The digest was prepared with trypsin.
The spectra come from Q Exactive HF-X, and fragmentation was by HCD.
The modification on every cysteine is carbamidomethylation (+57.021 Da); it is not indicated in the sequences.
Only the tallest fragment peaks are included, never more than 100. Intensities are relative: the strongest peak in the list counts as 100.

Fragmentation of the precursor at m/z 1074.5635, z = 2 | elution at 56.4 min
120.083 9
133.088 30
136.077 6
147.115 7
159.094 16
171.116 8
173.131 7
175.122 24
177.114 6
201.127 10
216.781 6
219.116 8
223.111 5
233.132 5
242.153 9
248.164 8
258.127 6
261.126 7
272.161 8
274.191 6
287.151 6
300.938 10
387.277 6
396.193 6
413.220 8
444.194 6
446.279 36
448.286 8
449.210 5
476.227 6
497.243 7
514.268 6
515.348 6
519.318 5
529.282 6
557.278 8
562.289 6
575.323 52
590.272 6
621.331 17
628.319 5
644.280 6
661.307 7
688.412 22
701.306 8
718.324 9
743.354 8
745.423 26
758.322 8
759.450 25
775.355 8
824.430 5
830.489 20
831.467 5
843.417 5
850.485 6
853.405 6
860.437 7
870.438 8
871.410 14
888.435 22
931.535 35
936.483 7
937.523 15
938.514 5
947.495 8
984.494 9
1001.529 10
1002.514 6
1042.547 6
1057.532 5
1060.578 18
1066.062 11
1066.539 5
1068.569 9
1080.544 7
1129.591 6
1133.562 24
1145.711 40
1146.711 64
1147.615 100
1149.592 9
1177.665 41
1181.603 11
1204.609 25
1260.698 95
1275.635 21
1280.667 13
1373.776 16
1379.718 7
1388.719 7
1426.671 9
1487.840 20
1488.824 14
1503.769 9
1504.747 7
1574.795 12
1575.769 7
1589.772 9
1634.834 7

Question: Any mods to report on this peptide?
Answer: Yes. What should be reported: oxidation on M7.

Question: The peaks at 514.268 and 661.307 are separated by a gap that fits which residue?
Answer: Spacing 147.039 -> methionine (M) with oxidation, residue mass 147.035.

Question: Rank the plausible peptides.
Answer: VAAGNTM(ox)NIISETAAIEGTIR [0.99]

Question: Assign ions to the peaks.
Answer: b2 (171.116), int IS-CO (173.131), y1 (175.122), int IS (201.127), b3 (242.153), b5-NH3 (396.193), b5 (413.220), y4 (446.279), int TM(ox)NI (476.227), b6-NH3 (497.243), b6 (514.268), y5 (575.323), b7-NH3 (644.280), b7 (661.307), y6 (688.412), b8-NH3 (758.322), y7 (759.450), b8 (775.355), y8 (830.489), a9 (860.437), b9-H2O (870.438), b9-NH3 (871.410), b9 (888.435), y9 (931.535), b10-CH4SO (937.523), b10-NH3 (984.494), b10 (1001.529), y10 (1060.578), precursor-NH3^2 (1066.062), y11-H2O (1129.591), y11 (1147.615), y12 (1260.698), y13 (1373.776), y14 (1487.840)

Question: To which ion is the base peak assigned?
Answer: m/z 1147.615 is identified as y11, representing the last 11 residues (SETAAIEGTIR), charge 1+.

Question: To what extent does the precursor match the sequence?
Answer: Error in ppm: +10.8 (calculated m/z 1074.5519).